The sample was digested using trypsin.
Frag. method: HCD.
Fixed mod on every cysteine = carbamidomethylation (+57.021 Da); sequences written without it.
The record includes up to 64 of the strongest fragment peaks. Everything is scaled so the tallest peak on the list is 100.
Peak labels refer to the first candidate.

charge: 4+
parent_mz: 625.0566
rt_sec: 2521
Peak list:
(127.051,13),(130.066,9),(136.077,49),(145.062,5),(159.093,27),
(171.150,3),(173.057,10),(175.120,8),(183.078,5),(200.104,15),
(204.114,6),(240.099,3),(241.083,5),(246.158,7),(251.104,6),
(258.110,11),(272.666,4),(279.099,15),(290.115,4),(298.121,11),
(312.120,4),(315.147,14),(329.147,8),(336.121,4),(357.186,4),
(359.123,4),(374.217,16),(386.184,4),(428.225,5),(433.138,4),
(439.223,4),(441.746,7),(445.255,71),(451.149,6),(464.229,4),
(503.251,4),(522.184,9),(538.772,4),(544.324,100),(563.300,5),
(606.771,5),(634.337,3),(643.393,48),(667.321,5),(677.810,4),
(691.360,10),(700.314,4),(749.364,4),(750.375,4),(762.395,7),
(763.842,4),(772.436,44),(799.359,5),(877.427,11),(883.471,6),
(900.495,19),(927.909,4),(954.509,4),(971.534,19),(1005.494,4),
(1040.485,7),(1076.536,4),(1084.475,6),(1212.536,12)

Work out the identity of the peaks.
136.077 (Y immonium); 145.062 (a2); 159.093 (W immonium); 173.057 (b2); 175.120 (y1); 200.104 (internal QA); 240.099 (internal QE-H2O); 246.158 (y2); 251.104 (internal DY-CO); 258.110 (internal QE); 272.666 (y5^2+); 279.099 (internal DY); 315.147 (internal QW); 329.147 (internal AQE); 336.121 (b3); 374.217 (y3); 386.184 (internal WQA); 428.225 (y4-NH3); 433.138 (b4-H2O); 441.746 (y8-H2O^2+); 445.255 (y4); 451.149 (b4); 464.229 (internal PTHQ); 522.184 (b5); 544.324 (y5); 563.300 (internal PTHQV); 606.771 (b11^2+); 634.337 (y11-H2O^2+); 643.393 (y6); 691.360 (internal PTHQVQ); 763.842 (b13^2+); 772.436 (y7); 799.359 (b14^2+); 883.471 (y8-NH3); 900.495 (y8); 927.909 (b16^2+); 954.509 (y9-NH3); 971.534 (y9); 1084.475 (b10); 1212.536 (b11)

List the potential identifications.
1) GDYDAPTHQVQWQAQEVVAQAR | high